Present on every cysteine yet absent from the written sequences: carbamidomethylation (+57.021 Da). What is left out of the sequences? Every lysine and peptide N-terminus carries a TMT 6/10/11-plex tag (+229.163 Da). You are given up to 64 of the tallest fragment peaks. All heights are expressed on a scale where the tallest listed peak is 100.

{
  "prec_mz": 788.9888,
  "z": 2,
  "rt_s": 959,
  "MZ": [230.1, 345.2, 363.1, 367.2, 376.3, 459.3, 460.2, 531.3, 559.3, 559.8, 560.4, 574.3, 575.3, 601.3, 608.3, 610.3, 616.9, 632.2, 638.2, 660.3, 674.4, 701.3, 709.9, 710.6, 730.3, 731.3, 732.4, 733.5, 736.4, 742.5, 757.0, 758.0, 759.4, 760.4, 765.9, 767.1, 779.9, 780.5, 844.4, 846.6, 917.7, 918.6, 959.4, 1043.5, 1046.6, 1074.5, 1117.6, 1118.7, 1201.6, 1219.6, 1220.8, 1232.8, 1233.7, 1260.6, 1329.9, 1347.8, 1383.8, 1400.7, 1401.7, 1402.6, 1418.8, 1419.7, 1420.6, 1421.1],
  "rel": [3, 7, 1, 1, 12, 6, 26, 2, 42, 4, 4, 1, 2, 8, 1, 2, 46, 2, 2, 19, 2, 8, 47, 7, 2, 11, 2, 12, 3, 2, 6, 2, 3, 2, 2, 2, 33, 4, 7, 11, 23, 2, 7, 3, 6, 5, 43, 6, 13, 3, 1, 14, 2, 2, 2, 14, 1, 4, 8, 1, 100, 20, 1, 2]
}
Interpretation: DDAEALKK
P(correct): 99%
Alternative assignments: none close
Calculated monoisotopic mass: 1575.9441 Da; Precursor error: +12.0 ppm; Matched intensity: 55%; Backbone bonds with an ion: 7 of 7; Organism: Escherichia coli; Precursor neutral mass: 1575.963 Da
What each peak is: 345.2 is b1 | 376.3 is y1 | 459.3 is y4(2+) | 460.2 is b2 | 531.3 is b3 | 559.3 is y6(2+) | 601.3 is b7(2+) | 616.9 is y7(2+) | 632.2 is a4 | 660.3 is b4 | 731.3 is b5 | 732.4 is b5+i | 733.5 is y2 | 779.9 is parent-H2O(2+) | 844.4 is b6 | 846.6 is y3 | 917.7 is y4 | 918.6 is y4+i | 1046.6 is y5 | 1117.6 is y6 | 1118.7 is y6+i | 1201.6 is b7 | 1232.8 is y7 | 1233.7 is y7+i

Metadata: The sample was obtained from Escherichia coli. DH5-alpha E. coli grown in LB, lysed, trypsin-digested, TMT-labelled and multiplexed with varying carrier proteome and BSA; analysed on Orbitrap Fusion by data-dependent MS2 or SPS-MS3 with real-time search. Sample details: strain: DH5-alpha; material: cell lysate digest; medium: LB broth. For digestion, trypsin was used. Fragmentation by CID; spectra measured on Orbitrap Fusion. MS2 resolution: low (0.5 m/z tolerance).